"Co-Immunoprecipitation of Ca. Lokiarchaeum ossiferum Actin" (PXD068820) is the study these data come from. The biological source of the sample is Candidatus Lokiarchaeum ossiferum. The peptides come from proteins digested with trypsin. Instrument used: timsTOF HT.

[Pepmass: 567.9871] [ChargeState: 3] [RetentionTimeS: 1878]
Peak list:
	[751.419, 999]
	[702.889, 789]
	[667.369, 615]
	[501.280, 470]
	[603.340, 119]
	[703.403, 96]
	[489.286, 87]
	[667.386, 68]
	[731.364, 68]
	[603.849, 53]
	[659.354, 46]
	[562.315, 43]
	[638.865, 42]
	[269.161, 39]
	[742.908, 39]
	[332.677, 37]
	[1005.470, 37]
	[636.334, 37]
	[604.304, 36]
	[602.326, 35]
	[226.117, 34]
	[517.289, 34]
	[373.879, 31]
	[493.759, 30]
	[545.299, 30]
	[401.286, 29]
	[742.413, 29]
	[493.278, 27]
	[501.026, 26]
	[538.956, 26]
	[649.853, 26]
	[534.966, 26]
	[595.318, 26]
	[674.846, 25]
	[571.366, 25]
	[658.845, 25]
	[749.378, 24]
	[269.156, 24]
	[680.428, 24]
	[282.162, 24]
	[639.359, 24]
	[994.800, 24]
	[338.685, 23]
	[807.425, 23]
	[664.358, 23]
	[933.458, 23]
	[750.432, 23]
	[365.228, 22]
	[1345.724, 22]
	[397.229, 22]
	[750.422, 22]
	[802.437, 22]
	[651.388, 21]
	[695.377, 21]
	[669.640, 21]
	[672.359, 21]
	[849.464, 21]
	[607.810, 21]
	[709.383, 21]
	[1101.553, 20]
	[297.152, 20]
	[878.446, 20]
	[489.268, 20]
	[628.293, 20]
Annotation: y3 401.286, y6 750.422, y8++ 489.286, y10++ 603.340, y11++ 638.865, y12++ 667.369, y13++ 702.889, y14++ 751.419, y14+++ 501.280, y9-NH3++ 545.299, y14-H2O++ 742.413, y14-NH3++ 742.908, precursor-NH3+++ 562.315, int PAG 226.117
Rank 1: VTPAGAVEARPHDLIR
Reliability: very high, 99%
Share of listed intensity explained: 69% | Backbone bonds with an ion: 8 of 15 | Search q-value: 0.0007 | Observed mass: 1700.939 Da | Residues the ladder does not order: V1-T2, V7-E8, A9-R10, P11-D13, L14-R16